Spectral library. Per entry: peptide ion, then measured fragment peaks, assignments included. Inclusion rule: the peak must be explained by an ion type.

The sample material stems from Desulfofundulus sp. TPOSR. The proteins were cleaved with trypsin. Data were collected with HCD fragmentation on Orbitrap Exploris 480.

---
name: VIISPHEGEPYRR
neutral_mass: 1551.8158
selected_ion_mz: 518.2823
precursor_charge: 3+
peakList:
  - [102.056, 23, "imm(E)"]
  - [110.072, 44, "imm(H)"]
  - [136.077, 17, "imm(Y)"]
  - [173.129, 20, "int IS-CO"]
  - [175.120, 107, "y1+"]
  - [185.166, 362, "a2+"]
  - [201.125, 26, "int IS"]
  - [213.161, 158, "b2+"]
  - [235.120, 27, "int PH"]
  - [296.175, 21, "y4++"]
  - [409.871, 43, "y10+++"]
  - [522.256, 84, "y8++"]
  - [562.269, 56, "y9-NH3++"]
  - [570.783, 382, "y9++"]
  - [574.312, 19, "y4-NH3+"]
  - [591.336, 37, "y4+"]
  - [605.294, 42, "y10-H2O++"]
  - [605.792, 45, "y10-NH3++"]
  - [614.300, 421, "y10++"]
  - [661.840, 37, "y11-H2O++"]
  - [662.335, 74, "y11-NH3++"]
  - [670.842, 999, "y11++"]
  - [727.385, 144, "y12++"]
  - [777.402, 40, "y6+"]
Chance of being right: 99%

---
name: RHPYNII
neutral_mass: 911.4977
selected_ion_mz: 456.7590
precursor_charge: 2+
peakList:
  - [132.102, 102, "y1+"]
  - [245.188, 75, "y2+"]
  - [261.125, 47, "int PY"]
  - [277.646, 154, "b4++"]
  - [294.168, 306, "b2+"]
  - [334.668, 863, "b5++"]
  - [375.170, 170, "int PYN"]
  - [554.286, 170, "b4+"]
  - [640.338, 92, "a5+"]
  - [668.329, 999, "b5+"]
  - [753.419, 216, "a6+"]
  - [781.414, 128, "b6+"]
Chance of being right: 95%